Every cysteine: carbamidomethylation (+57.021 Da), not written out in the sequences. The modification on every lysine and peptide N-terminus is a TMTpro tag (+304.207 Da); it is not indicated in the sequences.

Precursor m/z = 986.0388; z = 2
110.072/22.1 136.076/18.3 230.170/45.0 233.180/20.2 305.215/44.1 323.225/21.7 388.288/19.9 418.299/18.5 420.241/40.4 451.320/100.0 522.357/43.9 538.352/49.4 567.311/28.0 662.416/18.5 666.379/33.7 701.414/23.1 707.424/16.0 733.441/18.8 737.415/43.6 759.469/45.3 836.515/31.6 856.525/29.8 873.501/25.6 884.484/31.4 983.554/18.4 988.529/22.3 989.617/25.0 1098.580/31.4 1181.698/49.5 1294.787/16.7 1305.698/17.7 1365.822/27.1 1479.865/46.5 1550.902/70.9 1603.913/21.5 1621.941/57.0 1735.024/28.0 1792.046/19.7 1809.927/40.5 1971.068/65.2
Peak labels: y1 (451.320) | prec (1971.068) | y2 (538.352) | tag ion (305.215) | b4 (737.415) | b1 (420.241) | b3 (666.379) | b7 (1098.580) | b5 (884.484) | b2 (567.311) | y5 (873.501) | y3 (701.414) | y6 (988.529) | b6 (983.554) | immonium Y (136.076) | y9 (1305.698)
Putative peptide: DFVAFVDATYSK (firm, 99%)
Formula: C80[13C]14H141N15[15N]4O26 | Mass error: -0.8 ppm | Matched intensity: 44% | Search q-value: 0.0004 | Protein match: DNA replication licensing factor MCM3 (MCM3, A0A9F2WCE5) | Position in protein: 84-95 | Protein's organism: Python bivittatus

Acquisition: Species of origin: Python bivittatus. Conditions of this sample: material: heart ventricle tissue; mixed: pooled feeding timepoints (TMT multiplex). Peptides were generated by digestion with trypsin. Spectrometer: Q Exactive HF-X. Fragments with a clear isotope pattern were recalculated as singly charged ions.